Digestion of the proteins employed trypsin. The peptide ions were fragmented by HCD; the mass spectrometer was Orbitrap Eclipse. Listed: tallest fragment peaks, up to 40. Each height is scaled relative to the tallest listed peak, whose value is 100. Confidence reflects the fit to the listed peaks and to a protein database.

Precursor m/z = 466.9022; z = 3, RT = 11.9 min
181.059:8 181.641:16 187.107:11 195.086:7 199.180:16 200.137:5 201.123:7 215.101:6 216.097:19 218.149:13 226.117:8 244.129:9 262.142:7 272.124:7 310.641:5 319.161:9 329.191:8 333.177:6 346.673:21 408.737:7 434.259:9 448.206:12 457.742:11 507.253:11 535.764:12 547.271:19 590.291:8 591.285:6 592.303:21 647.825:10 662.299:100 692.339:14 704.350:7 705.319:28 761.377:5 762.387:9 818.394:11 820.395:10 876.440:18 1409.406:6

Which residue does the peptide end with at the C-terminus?
It is lysine (K).

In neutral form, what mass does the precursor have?
1397.685 Da = 3 × (m/z − 1.00728).

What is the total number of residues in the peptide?
Residues: 13.

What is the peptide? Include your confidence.
SQLGHNVNDSSLK (confident)

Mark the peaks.
| m/z | ion |
|---|---|
| 434.26 | y4 |
| 876.44 | y8 |
| 507.25 | y9++ |
| 535.76 | y10++ |
| 592.30 | y11++ |
| 216.10 | b2 |
| 647.83 | y12-NH3++ |
| 310.64 | b6-NH3++ |

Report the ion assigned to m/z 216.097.
The ion b2 accounts for m/z 216.097: the first 2 residues (SQ), charge 1+.

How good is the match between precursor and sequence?
The deviation from the calculated m/z of 466.9039 is -3.7 ppm.

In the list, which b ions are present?
b2.

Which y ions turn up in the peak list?
y4, y8, y9, y10 and y11.